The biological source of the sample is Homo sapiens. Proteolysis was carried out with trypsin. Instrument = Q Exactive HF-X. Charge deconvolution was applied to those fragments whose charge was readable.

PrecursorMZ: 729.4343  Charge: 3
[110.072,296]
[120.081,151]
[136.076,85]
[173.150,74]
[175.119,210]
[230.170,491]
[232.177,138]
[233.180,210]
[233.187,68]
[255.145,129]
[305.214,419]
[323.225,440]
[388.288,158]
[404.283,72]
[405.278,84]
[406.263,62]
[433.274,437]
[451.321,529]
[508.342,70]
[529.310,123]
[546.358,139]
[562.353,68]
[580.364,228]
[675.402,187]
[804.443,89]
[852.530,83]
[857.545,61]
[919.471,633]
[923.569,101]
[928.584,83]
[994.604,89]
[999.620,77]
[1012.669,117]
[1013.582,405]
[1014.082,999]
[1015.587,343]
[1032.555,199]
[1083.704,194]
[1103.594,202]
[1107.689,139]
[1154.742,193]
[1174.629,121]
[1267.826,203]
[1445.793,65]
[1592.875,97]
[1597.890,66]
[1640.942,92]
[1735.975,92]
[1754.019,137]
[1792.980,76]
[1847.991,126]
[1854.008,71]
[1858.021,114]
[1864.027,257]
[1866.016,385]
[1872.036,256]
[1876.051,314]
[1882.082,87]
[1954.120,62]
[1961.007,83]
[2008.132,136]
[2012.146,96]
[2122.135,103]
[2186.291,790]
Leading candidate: [TMTpro]-QLEEDIAAK[TMTpro]EK[TMTpro] (99%)
Mods: a TMTpro tag on the N-terminus, a TMTpro tag on K9 and a TMTpro tag on K11 | Formula: C78[13C]21H167N17[15N]6O30 | Calculated monoisotopic mass: 2185.2776 Da | Mass error: +1.6 ppm | Matched intensity: 41% | Cleavages seen: 10 of 10 | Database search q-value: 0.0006 | Source protein: Isoform 6 of Tropomyosin alpha-1 chain (TPM1, P09493-6)
Peak annotations: 2186.291 prec | 919.471 b5 | 451.321 y1 | 433.274 b1 | 305.214 whole tag | 580.364 y2 | 1267.826 y6 | 1103.594 b7 | 1032.555 b6 | 1083.704 y4 | 1154.742 y5 | 675.402 b3 | 546.358 b2 | 1754.019 y10 | 1174.629 b8 | 1012.669 y3 | 1735.975 b10 | 1640.942 y9 | 804.443 b4 | 405.278 a1 | 562.353 y2-H2O